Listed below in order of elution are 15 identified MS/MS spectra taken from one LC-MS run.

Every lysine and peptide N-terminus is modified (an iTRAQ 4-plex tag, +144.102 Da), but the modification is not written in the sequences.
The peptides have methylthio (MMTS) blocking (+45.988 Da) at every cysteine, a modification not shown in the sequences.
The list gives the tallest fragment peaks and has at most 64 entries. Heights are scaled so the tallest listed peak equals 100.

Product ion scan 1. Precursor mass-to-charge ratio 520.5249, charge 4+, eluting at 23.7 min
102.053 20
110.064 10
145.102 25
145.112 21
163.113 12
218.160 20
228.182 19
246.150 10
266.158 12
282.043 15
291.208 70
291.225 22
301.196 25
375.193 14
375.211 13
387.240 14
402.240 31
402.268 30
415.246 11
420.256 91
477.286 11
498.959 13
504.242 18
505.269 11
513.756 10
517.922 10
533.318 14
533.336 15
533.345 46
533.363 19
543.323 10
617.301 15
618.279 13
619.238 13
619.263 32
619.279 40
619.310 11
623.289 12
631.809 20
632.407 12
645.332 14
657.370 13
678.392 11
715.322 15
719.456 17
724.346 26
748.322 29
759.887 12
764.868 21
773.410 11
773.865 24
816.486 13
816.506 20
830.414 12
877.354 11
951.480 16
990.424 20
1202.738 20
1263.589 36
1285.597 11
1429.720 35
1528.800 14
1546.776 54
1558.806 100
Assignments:
102.053: Imm-E
218.160: a1
375.193: b2
402.240: y2-H2O
420.256: y2
504.242: b3
533.345: y3
619.263: b4
623.289: b8-H2O^2
632.407: y4
645.332: internal-EENK
719.456: y5
724.346: b10^2
748.322: b5
764.868: b11-H2O^2
773.865: b11^2
816.486: y6
830.414: b12^2
877.354: b6
1202.738: y8
1263.589: b8
1546.776: b11
1558.806: y11-NH3
Best candidate: TEEDEENKPSVIEK
Conf.: confident
Chemical formula: C80[13C]9H147N20[15N]3O33
Observed mass: 2078.070 Da

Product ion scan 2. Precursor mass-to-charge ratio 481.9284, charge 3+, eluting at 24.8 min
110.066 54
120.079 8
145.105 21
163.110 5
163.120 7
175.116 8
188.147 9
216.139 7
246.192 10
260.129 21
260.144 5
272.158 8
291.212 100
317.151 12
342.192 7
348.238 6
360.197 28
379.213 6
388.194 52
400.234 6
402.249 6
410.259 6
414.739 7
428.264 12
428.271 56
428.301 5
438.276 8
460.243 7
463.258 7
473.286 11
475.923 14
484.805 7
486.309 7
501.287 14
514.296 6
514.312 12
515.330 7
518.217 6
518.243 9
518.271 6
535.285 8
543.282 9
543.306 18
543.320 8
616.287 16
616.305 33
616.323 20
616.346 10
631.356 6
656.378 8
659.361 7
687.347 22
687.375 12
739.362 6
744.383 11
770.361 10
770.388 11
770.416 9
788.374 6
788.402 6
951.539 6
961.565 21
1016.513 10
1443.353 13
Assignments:
272.158: y3^2
291.212: y1
360.197: a3
379.213: y5^2
388.194: b3
414.739: y6^2
428.271: y2
473.286: a4
475.923: prec-H2O^3
501.287: b4
543.306: y3
616.305: b5
656.378: y4
687.347: b6
770.388: b7-H2O
788.402: b7
1016.513: b9
Best candidate: DGAIDATIDHK
Conf.: confident
Chemical formula: C56[13C]6H102N16[15N]2O21
Observed mass: 1442.763 Da

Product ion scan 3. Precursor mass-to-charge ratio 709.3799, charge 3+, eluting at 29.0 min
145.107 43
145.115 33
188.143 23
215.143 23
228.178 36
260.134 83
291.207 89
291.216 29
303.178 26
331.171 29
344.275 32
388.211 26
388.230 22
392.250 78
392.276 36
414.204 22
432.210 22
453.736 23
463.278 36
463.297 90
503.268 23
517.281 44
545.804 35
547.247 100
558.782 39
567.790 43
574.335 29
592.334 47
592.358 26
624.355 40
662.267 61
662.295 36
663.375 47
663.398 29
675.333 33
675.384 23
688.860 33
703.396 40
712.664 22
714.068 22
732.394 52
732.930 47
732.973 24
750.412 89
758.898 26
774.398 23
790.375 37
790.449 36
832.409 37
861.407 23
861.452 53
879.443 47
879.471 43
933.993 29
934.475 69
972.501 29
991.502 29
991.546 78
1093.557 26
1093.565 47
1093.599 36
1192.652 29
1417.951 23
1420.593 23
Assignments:
260.134: b1
291.216: y1
303.178: a2
331.171: b2
388.230: internal-DK
414.204: b3-H2O
463.297: y3
517.281: b7^2
547.247: b4
558.782: b8-H2O^2
567.790: b8^2
574.335: y4-H2O
592.334: y4
662.267: b5
663.375: y5
688.860: b10^2
732.394: y6-H2O
732.930: y11^2
750.412: y6
758.898: b12-H2O^2
790.449: y12^2
832.409: b13^2
861.452: y7-H2O
879.443: y7
933.993: y15^2
934.475: b6
1093.599: y9
1192.652: y10
Best candidate: DATDDKVTIESAEATK
Conf.: confident
Chemical formula: C81[13C]9H152N21[15N]3O34
Protein: Cytosolic isocitrate dehydrogenase [NADP] (CICDH, Q9SRZ6)
Observed mass: 2125.118 Da

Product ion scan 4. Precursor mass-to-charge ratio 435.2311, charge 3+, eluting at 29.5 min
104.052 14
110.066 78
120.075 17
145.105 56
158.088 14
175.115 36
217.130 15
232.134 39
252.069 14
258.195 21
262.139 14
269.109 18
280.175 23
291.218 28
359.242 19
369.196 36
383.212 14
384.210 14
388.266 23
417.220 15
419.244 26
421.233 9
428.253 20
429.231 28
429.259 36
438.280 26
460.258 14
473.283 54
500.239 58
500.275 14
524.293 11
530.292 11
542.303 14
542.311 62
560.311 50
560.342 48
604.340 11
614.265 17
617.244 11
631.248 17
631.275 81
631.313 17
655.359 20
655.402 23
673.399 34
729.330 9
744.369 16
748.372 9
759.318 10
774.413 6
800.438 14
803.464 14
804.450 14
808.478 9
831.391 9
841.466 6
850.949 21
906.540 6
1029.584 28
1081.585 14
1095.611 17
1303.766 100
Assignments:
104.052: Imm-M
258.195: b1
359.242: b2
369.196: y3
429.231: prec-H2O^3
473.283: b3
500.239: y4
542.303: b4-H2O
560.311: b4
614.265: y5-NH3
631.275: y5
655.402: b5-H2O
673.399: b5
744.369: y6
804.450: b6
831.391: y7
Best candidate: LTNSLMMHGR
Conf.: confident
Chemical formula: C51[13C]3H94N17[15N]O15S2
Observed mass: 1302.671 Da

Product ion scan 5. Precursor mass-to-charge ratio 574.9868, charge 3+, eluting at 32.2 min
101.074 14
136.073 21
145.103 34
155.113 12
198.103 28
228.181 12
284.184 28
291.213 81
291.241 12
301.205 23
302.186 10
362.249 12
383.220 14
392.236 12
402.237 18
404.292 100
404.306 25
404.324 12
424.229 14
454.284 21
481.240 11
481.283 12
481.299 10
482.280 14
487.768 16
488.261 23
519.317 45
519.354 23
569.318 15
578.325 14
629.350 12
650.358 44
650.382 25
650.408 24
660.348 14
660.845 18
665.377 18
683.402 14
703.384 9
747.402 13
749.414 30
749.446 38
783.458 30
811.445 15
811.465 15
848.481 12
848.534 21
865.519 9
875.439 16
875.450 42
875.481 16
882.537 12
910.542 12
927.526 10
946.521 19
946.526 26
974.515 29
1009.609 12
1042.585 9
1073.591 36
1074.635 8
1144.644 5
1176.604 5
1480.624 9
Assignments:
291.213: y1
301.205: b1
404.292: y2
481.299: b3-H2O
482.280: b3-NH3
487.768: b7^2
519.317: y3
569.318: prec-NH3^3
650.358: y4
747.402: b5
749.446: y5
811.445: b6-CH4SO
875.450: b6
946.521: a7
974.515: b7
1073.591: b8
Best candidate: RPTM(+15.99)TQVVMDLK
Conf.: confident
Chemical formula: C68[13C]6H131N19[15N]2O21S2
Observed mass: 1721.939 Da

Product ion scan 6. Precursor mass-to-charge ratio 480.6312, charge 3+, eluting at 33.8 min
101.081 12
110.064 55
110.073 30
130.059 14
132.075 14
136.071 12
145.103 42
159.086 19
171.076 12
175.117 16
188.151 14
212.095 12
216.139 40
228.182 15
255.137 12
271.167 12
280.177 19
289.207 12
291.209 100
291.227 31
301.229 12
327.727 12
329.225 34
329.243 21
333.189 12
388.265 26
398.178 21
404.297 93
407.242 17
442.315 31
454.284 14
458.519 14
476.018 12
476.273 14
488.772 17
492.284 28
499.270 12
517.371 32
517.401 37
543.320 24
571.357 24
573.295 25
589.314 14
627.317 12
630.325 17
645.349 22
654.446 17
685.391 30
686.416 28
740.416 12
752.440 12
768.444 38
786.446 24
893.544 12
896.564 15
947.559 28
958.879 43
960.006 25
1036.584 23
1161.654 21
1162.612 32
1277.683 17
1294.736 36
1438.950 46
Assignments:
110.073: Imm-H
188.151: a1
327.727: y4^2
329.225: b2
404.297: y2
442.315: b3
571.357: b4
654.446: y4
685.391: b5
768.444: b6-H2O
786.446: b6
1036.584: b8
Best candidate: ALIENTHLIK
Conf.: confident
Chemical formula: C60[13C]6H114N16[15N]2O17
Observed mass: 1438.872 Da

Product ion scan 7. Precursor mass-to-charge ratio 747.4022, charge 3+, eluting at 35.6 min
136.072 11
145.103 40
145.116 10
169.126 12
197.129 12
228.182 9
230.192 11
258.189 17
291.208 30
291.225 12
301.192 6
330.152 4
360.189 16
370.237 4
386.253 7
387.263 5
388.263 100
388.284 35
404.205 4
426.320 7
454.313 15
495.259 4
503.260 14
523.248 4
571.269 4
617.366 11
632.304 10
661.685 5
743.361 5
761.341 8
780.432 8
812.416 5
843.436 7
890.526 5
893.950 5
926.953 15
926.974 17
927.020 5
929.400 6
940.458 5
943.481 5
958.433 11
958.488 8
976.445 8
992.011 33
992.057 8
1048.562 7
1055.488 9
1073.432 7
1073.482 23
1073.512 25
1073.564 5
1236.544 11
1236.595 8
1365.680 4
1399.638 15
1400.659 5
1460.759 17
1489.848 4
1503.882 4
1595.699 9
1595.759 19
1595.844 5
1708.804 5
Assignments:
258.189: b1
388.263: y2
426.320: a3
454.313: b3
503.260: internal-KDD
632.304: internal-EKDD
780.432: b5
812.416: y11^2
843.436: internal-PSQEEK
890.526: y5
893.950: y12^2
926.974: b13^2
943.481: y13^2
992.011: y14^2
1460.759: y10
Best candidate: LPVYYPSQEEKDDPK
Conf.: confident
Chemical formula: C94[13C]9H158N21[15N]3O31
Observed mass: 2239.185 Da

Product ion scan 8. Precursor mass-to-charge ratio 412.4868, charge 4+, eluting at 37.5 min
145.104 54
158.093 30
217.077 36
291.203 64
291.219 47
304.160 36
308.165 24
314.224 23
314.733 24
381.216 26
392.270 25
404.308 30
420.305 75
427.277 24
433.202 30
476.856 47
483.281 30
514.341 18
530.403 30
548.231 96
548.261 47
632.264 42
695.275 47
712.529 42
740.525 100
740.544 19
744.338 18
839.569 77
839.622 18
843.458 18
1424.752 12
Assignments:
158.093: y1-NH3
304.160: y2
314.224: b3^2
420.305: b5^2
433.202: y3
548.231: y4
695.275: y5
712.529: a4
740.525: b4
Best candidate: KLPIVLM(+15.99)DEER
Conf.: confident
Chemical formula: C67[13C]6H127N17[15N]2O21S
Observed mass: 1645.918 Da

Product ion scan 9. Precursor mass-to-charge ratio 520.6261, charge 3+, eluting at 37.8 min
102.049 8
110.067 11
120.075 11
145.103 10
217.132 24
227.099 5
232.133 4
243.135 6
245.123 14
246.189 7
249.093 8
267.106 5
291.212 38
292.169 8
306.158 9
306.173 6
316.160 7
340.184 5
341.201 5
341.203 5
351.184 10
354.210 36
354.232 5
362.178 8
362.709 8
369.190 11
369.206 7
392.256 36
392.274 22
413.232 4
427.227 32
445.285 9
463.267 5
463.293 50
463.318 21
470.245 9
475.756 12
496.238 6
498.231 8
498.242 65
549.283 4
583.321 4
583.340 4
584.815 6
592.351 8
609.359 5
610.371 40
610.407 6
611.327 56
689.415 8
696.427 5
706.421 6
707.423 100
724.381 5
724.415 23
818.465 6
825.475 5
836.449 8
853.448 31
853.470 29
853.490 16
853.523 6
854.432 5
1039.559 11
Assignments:
243.135: internal-EL
267.106: internal-HE
291.212: y1
306.173: b4^2
340.184: internal-LEP
341.203: a2
351.184: b2-H2O
354.210: y5^2
362.709: b5^2
369.206: b2
392.256: y2
427.227: b6^2
445.285: y3-H2O
463.293: y3
470.245: a3
475.756: b7^2
498.242: b3
549.283: b8^2
584.815: b9^2
592.351: y4-H2O
610.371: y4
611.327: b4
689.415: y5-H2O
707.423: y5
724.415: b5
818.465: y6-H2O
836.449: y6
853.448: b6
Best candidate: SHELLEPFATK
Conf.: confident
Chemical formula: C66[13C]6H114N16[15N]2O20
Observed mass: 1558.856 Da

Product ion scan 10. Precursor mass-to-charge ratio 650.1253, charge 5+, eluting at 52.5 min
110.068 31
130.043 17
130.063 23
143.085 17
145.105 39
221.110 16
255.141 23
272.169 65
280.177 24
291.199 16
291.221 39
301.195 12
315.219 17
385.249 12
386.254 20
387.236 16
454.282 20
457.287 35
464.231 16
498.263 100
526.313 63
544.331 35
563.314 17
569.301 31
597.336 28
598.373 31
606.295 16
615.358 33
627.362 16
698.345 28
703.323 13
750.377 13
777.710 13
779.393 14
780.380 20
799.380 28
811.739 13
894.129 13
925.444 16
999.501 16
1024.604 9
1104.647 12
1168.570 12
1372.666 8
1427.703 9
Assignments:
255.141: y2-NH3
272.169: y2
315.219: b2
386.254: b3
457.287: b4
498.263: y4
526.313: b5-H2O
544.331: b5
569.301: y5
597.336: b6-H2O
615.358: b6
698.345: y6
799.380: y7
999.501: y9
1168.570: y10-NH3
Best candidate: VAAASAAQSLHCQM(+15.99)VDKWTVTEAPEPR
Conf.: fairly confident
Chemical formula: C133[13C]6H224N38[15N]2O43S3
Observed mass: 3245.590 Da

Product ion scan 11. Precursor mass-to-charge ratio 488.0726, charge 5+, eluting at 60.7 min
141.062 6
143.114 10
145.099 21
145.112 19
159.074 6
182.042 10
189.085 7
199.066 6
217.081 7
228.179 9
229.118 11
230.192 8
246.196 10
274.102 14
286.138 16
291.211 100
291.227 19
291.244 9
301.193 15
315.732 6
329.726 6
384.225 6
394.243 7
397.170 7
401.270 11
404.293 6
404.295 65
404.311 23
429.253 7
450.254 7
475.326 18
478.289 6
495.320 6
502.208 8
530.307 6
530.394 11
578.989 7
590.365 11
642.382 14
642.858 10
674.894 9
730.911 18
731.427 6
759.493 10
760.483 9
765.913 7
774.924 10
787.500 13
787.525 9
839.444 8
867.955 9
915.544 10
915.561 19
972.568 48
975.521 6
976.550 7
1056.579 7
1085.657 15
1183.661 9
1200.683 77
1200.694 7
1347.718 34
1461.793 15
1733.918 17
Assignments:
217.081: internal-SE
229.118: internal-LD
274.102: internal-SEG
286.138: internal-GLD
291.211: y1
329.726: b3^2
394.243: b4^2
404.295: y2
530.307: internal-KQE
530.394: b2
590.365: y4
730.911: b10^2
759.493: a4
760.483: y6
765.913: b11-NH3^2
787.500: b4
915.544: b5
972.568: b6
976.550: y8
1085.657: b7
1183.661: b8-NH3
1200.683: b8
1347.718: b9
1733.918: b13
Best candidate: IKQEQGLDM(+15.99)ISEGLDALK
Conf.: confident
Chemical formula: C97[13C]9H182N25[15N]3O34S
Protein: Syntaxin-71 (SYP71, Q9SF29)
Observed mass: 2435.327 Da

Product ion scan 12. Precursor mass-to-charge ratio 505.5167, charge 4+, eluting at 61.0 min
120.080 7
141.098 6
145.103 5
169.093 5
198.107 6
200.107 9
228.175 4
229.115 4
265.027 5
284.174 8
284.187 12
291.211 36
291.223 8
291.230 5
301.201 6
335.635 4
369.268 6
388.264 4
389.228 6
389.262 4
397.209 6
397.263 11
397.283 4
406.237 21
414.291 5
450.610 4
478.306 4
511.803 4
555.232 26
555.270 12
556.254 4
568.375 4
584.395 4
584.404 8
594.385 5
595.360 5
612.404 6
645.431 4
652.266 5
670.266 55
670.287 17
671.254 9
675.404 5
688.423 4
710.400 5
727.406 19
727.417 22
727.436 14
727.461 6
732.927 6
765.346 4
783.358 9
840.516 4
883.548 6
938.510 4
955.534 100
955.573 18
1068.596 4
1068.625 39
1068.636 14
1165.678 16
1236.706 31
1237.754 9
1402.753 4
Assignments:
291.211: y1
335.635: y4^2
397.209: internal-DLPA
397.263: b2-NH3
406.237: y2
414.291: b2
555.232: y3
584.404: a4
594.385: b4-H2O
595.360: b4-NH3
612.404: b4
652.266: y4-H2O
670.266: y4
675.404: b11^2
710.400: b5-NH3
727.417: b5
732.927: b12^2
765.346: y5-H2O
783.358: y5
840.516: b6
938.510: b7-NH3
955.534: b7
1068.625: b8
1165.678: b9
1236.706: b10
Best candidate: RIPTDIDLPAIDCDK
Conf.: confident
Chemical formula: C81[13C]6H147N21[15N]2O27S2
Observed mass: 2018.038 Da

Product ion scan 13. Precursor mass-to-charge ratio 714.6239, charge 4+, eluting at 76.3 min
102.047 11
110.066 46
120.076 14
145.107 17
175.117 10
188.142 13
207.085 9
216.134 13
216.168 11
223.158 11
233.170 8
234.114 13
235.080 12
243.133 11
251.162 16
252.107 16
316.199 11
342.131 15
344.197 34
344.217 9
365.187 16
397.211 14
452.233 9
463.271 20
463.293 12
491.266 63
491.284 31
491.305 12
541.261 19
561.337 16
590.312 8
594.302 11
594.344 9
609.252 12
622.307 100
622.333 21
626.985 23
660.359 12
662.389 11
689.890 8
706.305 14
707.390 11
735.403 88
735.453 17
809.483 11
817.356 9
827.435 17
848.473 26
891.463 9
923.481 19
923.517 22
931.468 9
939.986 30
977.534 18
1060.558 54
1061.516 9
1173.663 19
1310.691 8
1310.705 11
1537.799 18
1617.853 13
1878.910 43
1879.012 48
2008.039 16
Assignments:
145.107: whole tag
175.117: y1
243.133: internal-LE
252.107: internal-HN
342.131: internal-PED
463.271: a3
491.266: b3
561.337: y5
622.307: b4
626.985: y17^3
662.389: y6
735.403: b5
848.473: b6
891.463: y16^2
923.481: y8
931.468: y17-NH3^2
939.986: y17^2
977.534: b7
1060.558: y9
1310.691: y11
1537.799: y14
1878.910: y17
Best candidate: AQFMLLEPEDGGLHLHNFTTALTR
Conf.: confident
Chemical formula: C125[13C]3H199N34[15N]O37S
Observed mass: 2854.466 Da

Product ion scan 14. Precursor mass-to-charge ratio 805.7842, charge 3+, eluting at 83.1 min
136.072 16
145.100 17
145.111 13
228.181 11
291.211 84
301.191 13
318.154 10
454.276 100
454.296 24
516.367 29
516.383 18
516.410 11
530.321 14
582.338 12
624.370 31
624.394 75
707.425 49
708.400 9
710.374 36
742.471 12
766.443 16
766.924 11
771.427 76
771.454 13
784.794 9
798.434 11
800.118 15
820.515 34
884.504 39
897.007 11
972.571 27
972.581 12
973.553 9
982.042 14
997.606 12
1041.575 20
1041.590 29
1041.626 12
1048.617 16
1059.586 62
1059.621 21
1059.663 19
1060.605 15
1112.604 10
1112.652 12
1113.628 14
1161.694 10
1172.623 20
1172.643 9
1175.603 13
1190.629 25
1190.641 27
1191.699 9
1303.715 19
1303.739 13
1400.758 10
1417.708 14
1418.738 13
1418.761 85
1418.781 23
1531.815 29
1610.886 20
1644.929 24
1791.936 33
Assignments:
291.211: y1
454.276: y2
516.367: b2
624.394: y4
742.471: b4
771.427: y5
800.118: prec-NH3^3
884.504: y6
972.571: b6
997.606: y7
1041.575: b7-H2O
1048.617: y8-CH4SO
1059.586: b7
1112.604: y8
1161.694: y9-CH4SO
1172.623: b8-H2O
1190.629: b8
1303.715: b9
1400.758: b10-H2O
1418.738: b10
1531.815: b11
1644.929: b12
1791.936: b13
Best candidate: VKPETESMIDLLM(+15.99)GIYK
Conf.: confident
Chemical formula: C100[13C]9H183N22[15N]3O31S2
Observed mass: 2414.331 Da

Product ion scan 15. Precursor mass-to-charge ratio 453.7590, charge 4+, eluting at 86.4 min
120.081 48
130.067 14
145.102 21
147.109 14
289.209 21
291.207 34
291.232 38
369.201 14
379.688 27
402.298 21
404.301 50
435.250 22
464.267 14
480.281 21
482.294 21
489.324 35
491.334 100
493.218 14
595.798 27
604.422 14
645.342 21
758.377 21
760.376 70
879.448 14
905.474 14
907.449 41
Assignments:
120.081: Imm-F
369.201: b2
404.301: y2
491.334: y3
595.798: b9-H2O^2
604.422: y4
645.342: b4
760.376: b5
879.448: a6
907.449: b6
Best candidate: HSLYDFLSTLSIK
Conf.: confident
Chemical formula: C79[13C]6H134N18[15N]2O23
Observed mass: 1811.007 Da

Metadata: The sample derives from Arabidopsis thaliana. Experimental condition: material: root; fraction: SCX fraction 48. The enzyme used for digestion was trypsin. Analysis was carried out on TripleTOF 5600.